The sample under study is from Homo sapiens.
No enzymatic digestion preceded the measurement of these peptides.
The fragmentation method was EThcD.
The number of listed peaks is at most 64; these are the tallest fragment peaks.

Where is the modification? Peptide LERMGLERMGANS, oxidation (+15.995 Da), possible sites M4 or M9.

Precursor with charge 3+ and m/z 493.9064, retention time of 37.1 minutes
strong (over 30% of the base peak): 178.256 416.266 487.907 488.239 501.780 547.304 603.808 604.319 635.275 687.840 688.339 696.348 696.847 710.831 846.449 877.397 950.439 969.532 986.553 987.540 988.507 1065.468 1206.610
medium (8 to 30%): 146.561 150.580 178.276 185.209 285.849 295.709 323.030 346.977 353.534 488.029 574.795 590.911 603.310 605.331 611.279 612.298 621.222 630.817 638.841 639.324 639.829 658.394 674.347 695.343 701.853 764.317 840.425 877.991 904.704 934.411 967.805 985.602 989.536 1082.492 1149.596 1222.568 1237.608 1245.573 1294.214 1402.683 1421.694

c5 at 604.319, z6 at 635.275 and c7 at 846.449 can be matched with the modification on M9, but not with it on M4. The position is M9, as in LERMGLERM[Oxidation]GANS.

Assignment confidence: 99%
Annotation:
696.847: c12(2+)+i
604.319: c5
696.348: c12(2+)
603.808: c10(2+)
846.449: c7
688.339: b12(2+)+i
416.266: c3
488.239: parent-17(3+)
1206.610: c10
687.840: b12(2+)
1065.468: z10
635.275: z6
950.439: y9
501.780: c8(2+)
487.907: parent-18(3+)
877.397: z8
547.304: c4
639.829: c11(2+)+i
1222.568: z11+1
611.279: z11(2+)
639.324: c11(2+)
630.817: b11(2+)
764.317: z7
934.411: z9
1149.596: c9